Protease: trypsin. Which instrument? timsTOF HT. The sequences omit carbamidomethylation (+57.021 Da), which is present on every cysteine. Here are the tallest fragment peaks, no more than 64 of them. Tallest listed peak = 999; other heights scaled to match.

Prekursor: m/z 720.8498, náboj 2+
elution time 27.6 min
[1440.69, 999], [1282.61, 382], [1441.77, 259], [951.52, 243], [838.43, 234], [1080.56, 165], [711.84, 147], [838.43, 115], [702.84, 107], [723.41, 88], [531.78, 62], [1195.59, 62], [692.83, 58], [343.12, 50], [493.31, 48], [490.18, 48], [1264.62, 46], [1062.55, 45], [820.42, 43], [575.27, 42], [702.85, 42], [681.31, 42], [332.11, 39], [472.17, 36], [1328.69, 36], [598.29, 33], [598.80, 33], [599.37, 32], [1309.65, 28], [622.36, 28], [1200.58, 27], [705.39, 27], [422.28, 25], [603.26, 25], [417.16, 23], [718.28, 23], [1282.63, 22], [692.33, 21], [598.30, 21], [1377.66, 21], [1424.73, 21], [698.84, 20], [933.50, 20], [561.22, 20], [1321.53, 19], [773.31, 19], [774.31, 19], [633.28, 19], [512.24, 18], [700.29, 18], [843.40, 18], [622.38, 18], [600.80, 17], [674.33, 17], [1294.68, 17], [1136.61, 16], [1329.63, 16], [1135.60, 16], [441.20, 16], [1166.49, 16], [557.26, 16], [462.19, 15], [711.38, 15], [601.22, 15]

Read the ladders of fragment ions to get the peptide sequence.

Since the precursor at m/z 720.8498 has charge 2+, its neutral mass is 1439.685 Da.

y ladder, starting at 19.018 for water plus a proton, read from the C-terminus:
y? 422.28: +403.26 = a stretch that the mass alone does not identify
y? 493.31: +71.03 = A
y? 622.36: +129.05 = E
y? 723.41: +101.05 = T
y? 838.43: +115.02 = D
y? 951.52: +113.09 = L/I
y? 1080.56: +129.04 = E
y? 1195.59: +115.03 = D
y? 1282.61: +87.02 = S
Gap from the last y ion to MH+: 158.08 = a gap, perhaps A + S, or G + T

b ions: N-terminus first, starting mass one proton (1.007):
b? 490.18: +489.17 = a stretch that the mass alone does not identify
b? 603.26: +113.08 = L/I
b? 718.28: +115.02 = D
b? 1166.49: +448.21 = a stretch that the mass alone does not identify
Difference between MH+ less water and the last b ion: 256.19 = maybe K + K

Between the cleavages of b 1166.49 and y 422.28, by the precursor mass: 147.07 = F

Result: [158.08]SDELDTEAF[256.19], incomplete where a mass is shown. Mass does not tell L from I, so L stands for either.

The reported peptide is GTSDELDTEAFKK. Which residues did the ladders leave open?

158.08 Da is GT, whose residues add up to 158.069.
256.19 Da is KK, whose residues add up to 256.190.
Whole peptide: calculated 1439.678 Da, measured 1439.685.

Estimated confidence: 0.99
Peaks accounted for: y3 at 422.28; y4 at 493.31; y5 at 622.36; y6 at 723.41; y7 at 838.43; y8 at 951.52; y9 at 1080.56; y10 at 1195.59; y10++ at 598.29; y11 at 1282.61; y12++ at 692.33; b5 at 490.18; b6 at 603.26; b7 at 718.28; b11 at 1166.49; y6-H2O at 705.39; y7-H2O at 820.42; y8-H2O at 933.50; y9-H2O at 1062.55; y9-H2O++ at 531.78; y11-H2O at 1264.62; b4-H2O at 343.12; b5-H2O at 472.17; b7-H2O at 700.29; a6 at 575.27; prec-H2O++ at 711.84; prec at 1440.69; int SDE at 332.11; int DTEA at 417.16